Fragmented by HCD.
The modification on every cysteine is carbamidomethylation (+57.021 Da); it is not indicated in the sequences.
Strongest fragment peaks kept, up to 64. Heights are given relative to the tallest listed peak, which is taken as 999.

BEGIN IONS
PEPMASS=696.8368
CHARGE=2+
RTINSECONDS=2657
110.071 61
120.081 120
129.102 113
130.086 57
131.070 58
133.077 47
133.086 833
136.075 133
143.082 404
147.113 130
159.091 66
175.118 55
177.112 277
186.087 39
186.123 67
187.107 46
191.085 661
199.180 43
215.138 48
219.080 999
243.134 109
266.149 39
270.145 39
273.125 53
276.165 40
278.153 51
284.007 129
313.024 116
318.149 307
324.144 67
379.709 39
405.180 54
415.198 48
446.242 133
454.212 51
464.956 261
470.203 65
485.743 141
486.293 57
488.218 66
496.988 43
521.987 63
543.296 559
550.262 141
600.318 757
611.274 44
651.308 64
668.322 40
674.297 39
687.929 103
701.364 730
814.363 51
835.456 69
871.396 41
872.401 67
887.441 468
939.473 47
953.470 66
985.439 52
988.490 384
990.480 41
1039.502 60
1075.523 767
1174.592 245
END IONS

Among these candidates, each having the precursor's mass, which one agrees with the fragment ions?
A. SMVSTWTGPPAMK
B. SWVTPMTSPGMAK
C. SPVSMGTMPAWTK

Option A. Matched ions (b and y): 13 for A, 1 for B and 1 for C.

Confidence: 0.99
Explained peaks: 219.080 -> b_2+ | 1075.523 -> y_10+ | 600.318 -> y_6+ | 701.364 -> y_7+ | 191.085 -> a_2+ | 543.296 -> y_5+ | 887.441 -> y_8+ | 988.490 -> y_9+ | 318.149 -> b_3+ | 1174.592 -> y_11+ | 485.743 -> y_9-H2O++ | 446.242 -> y_4+ | 147.113 -> y_1+ | 129.102 -> y_1-H2O+ | 159.091 -> immonium W | 488.218 -> b_5-H2O+ | 130.086 -> y_1-NH3+ | 405.180 -> b_4+ | 278.153 -> y_2+ | 187.107 -> int VS | 674.297 -> b_6-H2O+ | 266.149 -> int PPA